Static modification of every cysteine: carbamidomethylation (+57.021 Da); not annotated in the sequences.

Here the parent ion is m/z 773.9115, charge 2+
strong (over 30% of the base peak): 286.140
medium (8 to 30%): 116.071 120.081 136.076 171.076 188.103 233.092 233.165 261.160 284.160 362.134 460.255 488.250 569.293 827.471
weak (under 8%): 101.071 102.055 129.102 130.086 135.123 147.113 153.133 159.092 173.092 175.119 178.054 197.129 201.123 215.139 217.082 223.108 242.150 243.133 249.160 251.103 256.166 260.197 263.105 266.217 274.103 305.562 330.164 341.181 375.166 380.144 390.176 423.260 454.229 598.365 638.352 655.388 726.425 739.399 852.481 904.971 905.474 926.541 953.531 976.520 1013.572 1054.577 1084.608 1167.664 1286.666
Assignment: FLSDASVTAGGFQIK[Label:13C(6)] (prob. 99%)
Modifications: a heavy SILAC label on K15; Calculated mass: 1545.8134 Da; Matched intensity: 24%; Bond coverage: 10 of 14; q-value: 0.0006; Protein: Tumor necrosis factor-inducible gene 6 protein (Tnfaip6, O08859); Residues: 229-243; Organism: Mus musculus; Precursor neutral mass: 1545.808 Da
Explained peaks:
- immonium Q, 101.071
- immonium F, 120.081
- y1-18, 135.123
- y1, 153.133
- a2, 233.165
- b2, 261.160
- y2, 266.217
- internal SDA, 274.103
- internal GGFQ, 390.176
- y5, 598.365
- y6, 655.388
- y7, 726.425
- y8, 827.471
- y9, 926.541
- y10, 1013.572
- y11, 1084.608
- y13, 1286.666
Another precursor seems to contribute: YSELTTLTSQYIK (2+, m/z 773.90): y1 147.113, b2 251.103, y2 260.197, b3 380.144, y3 423.260, y5 638.352, y6 739.399, y7 852.481, y8 953.531, y9 1054.577, y10 1167.664

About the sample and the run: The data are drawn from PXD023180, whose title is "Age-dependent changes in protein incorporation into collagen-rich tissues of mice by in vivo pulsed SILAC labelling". Species: Mus musculus. Digestion protease: trypsin. For these spectra the fragmentation method was HCD.